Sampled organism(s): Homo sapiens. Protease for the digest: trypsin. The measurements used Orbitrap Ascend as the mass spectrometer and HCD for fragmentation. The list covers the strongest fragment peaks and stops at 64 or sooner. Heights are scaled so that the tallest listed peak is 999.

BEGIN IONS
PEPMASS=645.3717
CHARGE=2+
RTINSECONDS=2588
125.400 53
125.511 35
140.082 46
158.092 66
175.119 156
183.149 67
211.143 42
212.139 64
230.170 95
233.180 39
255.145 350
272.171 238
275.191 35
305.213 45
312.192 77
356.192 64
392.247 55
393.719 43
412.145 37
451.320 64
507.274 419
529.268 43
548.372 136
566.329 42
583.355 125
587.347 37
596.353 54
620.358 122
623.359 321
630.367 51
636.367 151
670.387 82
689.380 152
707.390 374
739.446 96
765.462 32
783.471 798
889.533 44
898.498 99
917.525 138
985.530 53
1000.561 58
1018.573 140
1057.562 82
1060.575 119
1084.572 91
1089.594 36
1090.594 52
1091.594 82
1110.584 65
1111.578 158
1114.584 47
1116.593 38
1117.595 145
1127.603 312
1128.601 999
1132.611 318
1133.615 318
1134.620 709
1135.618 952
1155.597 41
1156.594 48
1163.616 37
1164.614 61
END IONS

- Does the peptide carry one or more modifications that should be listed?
  Yes. The peptide carries the following: a TMTpro tag on the N-terminus.

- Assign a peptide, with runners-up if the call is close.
  [TMTpro]-SDISPLTPR
How sure: 99%
Alternatives: none

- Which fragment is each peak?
  y1-NH3	158.092
y1	175.119
y2-NH3	255.145
y2	272.171
cleaved tag	305.213
PLT internal	312.192
y3-NH3	356.192
b1	392.247
b2	507.274
y5-NH3	566.329
y5	583.355
b3	620.358
p-H2O++	636.367
y6	670.387
b4-H2O	689.380
b4	707.390
y7-H2O	765.462
y7	783.471
a6	889.533
y8	898.498
b6	917.525
b7-H2O	1000.561
b7	1018.573

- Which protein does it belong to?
  Microtubule-associated protein 1B (MAP1B, P46821), residues 1782 to 1790.

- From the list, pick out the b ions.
  b1, b2, b3, b4, b6 and b7.

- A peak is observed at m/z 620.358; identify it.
  m/z 620.358 is due to b3, that is, the first 3 residues (SDI), charge 1+.